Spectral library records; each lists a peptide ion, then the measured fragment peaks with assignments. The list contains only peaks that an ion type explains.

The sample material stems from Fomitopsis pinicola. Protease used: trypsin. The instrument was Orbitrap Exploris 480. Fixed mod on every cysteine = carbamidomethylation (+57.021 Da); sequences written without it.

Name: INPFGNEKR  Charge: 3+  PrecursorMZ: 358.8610
120.081 -> 32 <Imm-F>, 175.119 -> 73 <y1>, 200.140 -> 24 <a2>, 228.134 -> 24 <b2>, 303.211 -> 28 <y2>, 375.697 -> 27 <y6²⁺>
424.223 -> 26 <y7²⁺>, 546.307 -> 20 <y4>, 603.321 -> 88 <y5>, 750.395 -> 100 <y6>
Match confidence: 99%

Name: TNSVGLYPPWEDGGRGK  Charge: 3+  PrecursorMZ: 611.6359
129.102 -> 2 <y1-H2O>, 136.076 -> 37 <Imm-Y>, 143.118 -> 4 <internal-GL-CO>, 159.093 -> 5 <Imm-W>, 171.113 -> 4 <internal-GL>, 187.108 -> 3 <y2-NH3>
188.103 -> 4 <a2>, 199.071 -> 6 <b2-NH3>, 202.082 -> 2 <internal-NS>, 216.098 -> 30 <b2>, 233.129 -> 5 <internal-YP-CO>, 244.129 -> 6 <internal-SVG>
261.123 -> 2 <internal-YP>, 270.182 -> 3 <internal-VGL>, 284.139 -> 2 <internal-PW>, 285.119 -> 21 <b3-H2O>, 303.129 -> 12 <b3>, 334.178 -> 2 <internal-GLY>
384.189 -> 4 <b4-H2O>, 452.717 -> 2 <y8²⁺>, 474.278 -> 14 <y5>, 501.244 -> 15 <y9²⁺>, 540.768 -> 4 <y10-H2O²⁺>, 541.260 -> 5 <y10-NH3²⁺>
549.770 -> 100 <y10²⁺>, 554.294 -> 2 <b6-H2O>, 571.296 -> 2 <y6-H2O>, 589.305 -> 12 <y6>, 625.261 -> 3 <internal-PPWED>, 631.296 -> 5 <y11²⁺>
700.338 -> 2 <y7-H2O>, 717.360 -> 4 <b7-H2O>, 718.348 -> 16 <y7>, 904.426 -> 9 <y8>, 1001.481 -> 35 <y9>, 1098.532 -> 45 <y10>
1261.599 -> 5 <y11>
Match confidence: 99%